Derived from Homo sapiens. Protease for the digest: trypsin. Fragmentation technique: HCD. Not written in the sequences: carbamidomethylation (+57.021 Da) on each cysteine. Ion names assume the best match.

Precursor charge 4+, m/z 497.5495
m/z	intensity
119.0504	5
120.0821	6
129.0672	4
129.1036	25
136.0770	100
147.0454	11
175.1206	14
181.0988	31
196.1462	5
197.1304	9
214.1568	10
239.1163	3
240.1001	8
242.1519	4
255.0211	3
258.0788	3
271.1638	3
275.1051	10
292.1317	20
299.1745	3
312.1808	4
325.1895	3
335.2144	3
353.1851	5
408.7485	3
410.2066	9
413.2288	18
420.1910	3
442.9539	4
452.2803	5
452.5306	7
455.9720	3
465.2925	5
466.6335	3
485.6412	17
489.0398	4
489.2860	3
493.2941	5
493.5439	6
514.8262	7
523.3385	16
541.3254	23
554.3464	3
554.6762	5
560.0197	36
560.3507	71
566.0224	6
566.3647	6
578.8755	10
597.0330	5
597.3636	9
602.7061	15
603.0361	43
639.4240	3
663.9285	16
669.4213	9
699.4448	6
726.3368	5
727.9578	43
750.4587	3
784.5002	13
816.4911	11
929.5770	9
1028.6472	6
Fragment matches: 175.1206 = y1 | 312.1808 = y2 | 413.2288 = y3 | 541.3254 = y4 | 271.1638 = y4++ | 669.4213 = y5 | 335.2144 = y5++ | 816.4911 = y6 | 408.7485 = y6++ | 929.5770 = y7 | 465.2925 = y7++ | 1028.6472 = y8 | 514.8262 = y8++ | 578.8755 = y9++ | 663.9285 = y11++ | 442.9539 = y11+++ | 699.4448 = y12++ | 466.6335 = y12+++ | 727.9578 = y13++ | 485.6412 = y13+++ | 784.5002 = y14++ | 523.3385 = y14+++ | 566.0224 = y15+++ | 292.1317 = b2 | 420.1910 = b3 | 275.1051 = b2-NH3 | 493.2941 = parent-NH3++++ | 129.0672 = int(GA) | 214.1568 = int(QL-CO) | 239.1163 = int(TH) | 242.1519 = int(QL) | 299.1745 = int(QLG) | 120.0821 = imm(F) | 136.0770 = imm(Y) | 493.5439 = parent-NH3++++ 13C
Interpretation: YQQLGAGLKVLFKKTHR (very high)
Monoisotopic mass: 1986.1527 Da
Precursor mass error: +8.1 ppm
Intensity explained: 55%
Backbone bonds with an ion: 14 of 16
Protein's organism: Homo sapiens
Observed mass: 1986.169 Da